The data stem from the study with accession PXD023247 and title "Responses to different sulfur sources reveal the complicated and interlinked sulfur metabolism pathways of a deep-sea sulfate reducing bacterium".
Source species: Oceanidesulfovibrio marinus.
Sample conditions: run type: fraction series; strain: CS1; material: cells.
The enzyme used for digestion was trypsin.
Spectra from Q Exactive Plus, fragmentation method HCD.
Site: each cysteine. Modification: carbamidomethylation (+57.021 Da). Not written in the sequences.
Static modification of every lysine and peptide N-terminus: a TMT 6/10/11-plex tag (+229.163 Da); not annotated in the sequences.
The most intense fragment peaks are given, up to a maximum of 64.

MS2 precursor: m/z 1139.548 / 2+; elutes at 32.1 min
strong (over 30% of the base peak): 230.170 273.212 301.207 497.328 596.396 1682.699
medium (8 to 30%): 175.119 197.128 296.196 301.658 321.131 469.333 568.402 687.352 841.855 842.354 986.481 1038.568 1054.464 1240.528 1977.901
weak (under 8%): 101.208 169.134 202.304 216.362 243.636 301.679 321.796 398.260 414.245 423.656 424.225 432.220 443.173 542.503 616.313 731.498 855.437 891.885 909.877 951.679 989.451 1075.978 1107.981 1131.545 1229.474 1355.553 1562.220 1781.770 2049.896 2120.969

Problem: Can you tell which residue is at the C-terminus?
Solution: Arginine, R.

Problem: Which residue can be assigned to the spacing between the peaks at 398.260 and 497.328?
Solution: For a gap of 99.068, the match is valine (V), with residue mass 99.068.

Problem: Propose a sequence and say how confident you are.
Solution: APVVPTEDGEGLYCEQER [almost certain]

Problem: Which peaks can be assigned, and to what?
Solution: 301.21 (b1), 596.40 (b4), 1682.70 (y14), 497.33 (b3), 230.17 (whole tag), 273.21 (a1), 1240.53 (y10), 568.40 (a4), 197.13 (PV internal), 1977.90 (y17), 175.12 (y1), 1038.57 (b8), 296.20 (PVV internal), 842.35 (y14^2 M+1), 469.33 (a3), 1054.46 (y8), 841.86 (y14^2), 169.13 (PV-CO internal), 1781.77 (y15), 432.22 (y3), 989.45 (y17^2), 1355.55 (y11), 398.26 (b2)

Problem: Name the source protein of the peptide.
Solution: UPF0434 protein DQK91_09980 (DQK91_09980, A0A6P1ZKB4), residues 18 to 35.